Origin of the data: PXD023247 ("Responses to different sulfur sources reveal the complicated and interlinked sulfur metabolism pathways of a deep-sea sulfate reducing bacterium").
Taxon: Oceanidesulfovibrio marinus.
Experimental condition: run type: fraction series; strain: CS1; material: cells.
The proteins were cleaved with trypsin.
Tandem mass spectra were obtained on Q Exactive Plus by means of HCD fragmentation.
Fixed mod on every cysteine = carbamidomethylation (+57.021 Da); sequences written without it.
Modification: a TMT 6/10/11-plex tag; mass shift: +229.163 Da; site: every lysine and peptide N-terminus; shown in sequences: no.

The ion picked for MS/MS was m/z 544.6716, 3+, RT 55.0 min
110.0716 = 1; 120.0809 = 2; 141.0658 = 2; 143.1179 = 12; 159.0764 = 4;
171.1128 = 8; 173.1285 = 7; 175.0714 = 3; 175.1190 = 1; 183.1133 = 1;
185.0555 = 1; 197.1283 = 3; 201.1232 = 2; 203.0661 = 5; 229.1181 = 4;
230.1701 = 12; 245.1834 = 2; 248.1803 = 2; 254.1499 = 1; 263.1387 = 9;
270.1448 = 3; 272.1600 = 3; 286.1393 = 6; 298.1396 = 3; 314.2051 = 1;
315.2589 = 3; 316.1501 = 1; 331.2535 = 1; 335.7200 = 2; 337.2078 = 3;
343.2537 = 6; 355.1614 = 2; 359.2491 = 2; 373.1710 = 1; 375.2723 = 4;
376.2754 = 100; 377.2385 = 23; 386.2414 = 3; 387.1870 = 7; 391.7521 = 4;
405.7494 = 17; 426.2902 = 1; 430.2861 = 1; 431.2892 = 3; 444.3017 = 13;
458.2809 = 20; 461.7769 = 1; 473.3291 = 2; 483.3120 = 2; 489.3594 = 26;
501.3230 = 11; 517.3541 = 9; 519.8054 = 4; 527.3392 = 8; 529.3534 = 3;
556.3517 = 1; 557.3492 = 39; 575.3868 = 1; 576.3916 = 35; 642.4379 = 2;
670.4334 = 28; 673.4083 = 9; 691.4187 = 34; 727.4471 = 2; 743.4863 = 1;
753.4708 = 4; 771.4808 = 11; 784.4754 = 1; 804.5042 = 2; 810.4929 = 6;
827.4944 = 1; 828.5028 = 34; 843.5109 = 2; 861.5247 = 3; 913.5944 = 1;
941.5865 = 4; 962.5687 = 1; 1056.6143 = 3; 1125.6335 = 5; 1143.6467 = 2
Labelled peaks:
376.2754,y1
557.3492,b3
576.3916,y3
828.5028,b6
691.4187,y4
670.4334,b4
489.3594,y2
458.2809,b2
143.1179,int GL-CO
230.1701,whole tag
771.4808,b5
673.4083,y4-H2O
171.1128,int GL
387.1870,int TGLD
173.1285,int SI-CO
343.2537,b1
810.4929,b6-H2O
286.1393,int GLD
203.0661,int DS
1125.6335,b9-H2O
159.0764,int TG
229.1181,int LD
941.5865,b7
753.4708,b5-H2O
1056.6143,b8
315.2589,a1
298.1396,int LDS-H2O
175.0714,int DS-CO
337.2078,y4-H2O++
861.5247,y6
529.3534,a3
272.1600,int LTG
141.0658,int TG-H2O
642.4379,a4
201.1232,int SI
245.1834,y2++
843.5109,y6-H2O
804.5042,y5
359.2491,y1-NH3
1143.6467,b9
373.1710,int GLDS
183.1133,int SI-H2O
962.5687,y7
913.5944,a7
430.2861,a2
316.1501,int LDS
743.4863,a5
185.0555,int DS-H2O
254.1499,int LTG-H2O
314.2051,int VLT
Shortlist:
1. LDVLTGLDSIK, firm, 99%
Monoisotopic mass: 1630.9911 Da | Bond coverage: 10 of 10 | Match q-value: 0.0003 | Protein match: Adenylosuccinate synthetase (purA, A0ABX6NJT5) | Residues: 334-344 | Order taken from the database: none